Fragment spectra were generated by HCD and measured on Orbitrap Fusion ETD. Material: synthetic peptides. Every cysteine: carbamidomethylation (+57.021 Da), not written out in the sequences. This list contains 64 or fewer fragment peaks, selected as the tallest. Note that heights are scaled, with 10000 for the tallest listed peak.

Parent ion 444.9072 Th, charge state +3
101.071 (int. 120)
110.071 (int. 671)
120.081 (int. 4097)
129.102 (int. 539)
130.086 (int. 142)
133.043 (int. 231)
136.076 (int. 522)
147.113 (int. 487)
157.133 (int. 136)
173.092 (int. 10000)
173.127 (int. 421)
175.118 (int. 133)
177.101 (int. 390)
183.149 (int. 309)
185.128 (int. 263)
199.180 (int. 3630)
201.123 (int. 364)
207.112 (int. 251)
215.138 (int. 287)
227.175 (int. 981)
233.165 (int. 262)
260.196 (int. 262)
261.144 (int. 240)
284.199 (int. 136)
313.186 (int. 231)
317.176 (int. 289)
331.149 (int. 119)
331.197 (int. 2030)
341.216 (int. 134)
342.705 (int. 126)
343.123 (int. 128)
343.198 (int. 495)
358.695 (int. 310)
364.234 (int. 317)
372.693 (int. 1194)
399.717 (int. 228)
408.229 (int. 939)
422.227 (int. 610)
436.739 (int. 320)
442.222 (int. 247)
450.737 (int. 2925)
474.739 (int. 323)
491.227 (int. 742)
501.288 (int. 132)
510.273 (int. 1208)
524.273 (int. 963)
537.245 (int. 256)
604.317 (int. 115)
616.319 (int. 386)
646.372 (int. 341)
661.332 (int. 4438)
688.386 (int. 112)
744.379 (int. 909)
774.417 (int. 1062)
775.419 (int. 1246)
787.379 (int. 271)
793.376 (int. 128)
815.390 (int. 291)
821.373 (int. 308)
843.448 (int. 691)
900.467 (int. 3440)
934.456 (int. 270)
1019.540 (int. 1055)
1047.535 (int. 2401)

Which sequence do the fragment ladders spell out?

Precursor (3+) at m/z 444.9072: neutral mass 1331.700 Da.

Reading the b ions from the N-terminus, with a proton (1.007) as the start:
b2 227.175: +226.168 = a gap consistent with L/I + L/I
b3 364.234: +137.059 = H
b4 501.288: +137.054 = H
b5 616.319: +115.031 = D
b6 744.379: +128.060 = Q
b7 843.448: +99.069 = V
b8 900.467: +57.019 = G
b9 1047.535: +147.068 = F
Between the last b ion and the whole peptide (MH+ - H2O): 267.16 = a gap, not read here

Sequence with mass gaps: [gap 226.168]HHDQVGF[gap 267.16].

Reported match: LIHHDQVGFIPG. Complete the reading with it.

LI weighs 226.168, for the gap of 226.168.
IPG weighs 267.158, for the gap of 267.16.
Calculated mass 1331.699 Da; observed 1331.700 Da.

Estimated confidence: 0.99
Assigned peaks: {"imm. Q": 101.071, "imm. H": 110.071, "imm. F": 120.081, "y2": 173.092, "a2": 199.180, "b2": 227.175, "b3": 364.234, "b6^2": 372.693, "b7^2": 422.227, "b8-NH3^2": 442.222, "b8^2": 450.737, "b4": 501.288, "b9^2": 524.273, "b5": 616.319, "b6": 744.379, "y8-NH3": 815.390, "b7": 843.448, "b8": 900.467, "a9": 1019.540, "b9": 1047.535}